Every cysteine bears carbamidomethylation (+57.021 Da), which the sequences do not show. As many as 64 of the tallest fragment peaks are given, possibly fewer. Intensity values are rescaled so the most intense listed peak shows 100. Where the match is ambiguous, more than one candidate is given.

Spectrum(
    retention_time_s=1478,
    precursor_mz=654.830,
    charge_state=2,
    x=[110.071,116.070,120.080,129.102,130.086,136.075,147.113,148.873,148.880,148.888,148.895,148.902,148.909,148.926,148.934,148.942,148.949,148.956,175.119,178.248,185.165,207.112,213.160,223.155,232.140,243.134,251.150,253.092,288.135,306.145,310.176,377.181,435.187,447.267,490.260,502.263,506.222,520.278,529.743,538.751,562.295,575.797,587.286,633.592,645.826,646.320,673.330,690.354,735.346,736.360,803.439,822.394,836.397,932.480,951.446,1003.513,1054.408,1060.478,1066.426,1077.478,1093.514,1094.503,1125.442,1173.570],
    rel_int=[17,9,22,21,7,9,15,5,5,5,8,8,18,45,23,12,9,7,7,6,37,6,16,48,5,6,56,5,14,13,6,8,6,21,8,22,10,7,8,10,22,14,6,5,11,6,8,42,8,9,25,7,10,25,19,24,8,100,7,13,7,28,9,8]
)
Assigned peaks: 690.35 (y6), 803.44 (y7), 932.48 (y8), 1003.51 (y9), 562.30 (y5), 120.08 (immonium F), 502.26 (y9(2+)), 447.27 (y4), 288.14 (b3-H2O), 575.80 (y10(2+)), 306.15 (b3), 645.83 (prec-H2O(2+)), 506.22 (b5), 377.18 (b4), 673.33 (y6-NH3), 175.12 (y1), 243.13 (EI internal), 435.19 (SFAE internal), 646.32 (prec-NH3(2+)), 232.14 (y2)
Sequences that fit:
#1 ASFAEIQDSKGR (99%)
Elemental formula: C55H89N17O20; Monoisotopic mass: 1307.6470 Da; Matched intensity: 31%; Cleavages seen: 9 of 11; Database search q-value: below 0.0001; From protein: Lysine--tRNA ligase (lysS, A0A2D3L5L2)

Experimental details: Taxon: Prevotella intermedia ATCC 25611 = DSM 20706. Recorded for this sample: strain: ATCC 25611. Cleaved with trypsin. Acquisition was done on Orbitrap Fusion Lumos.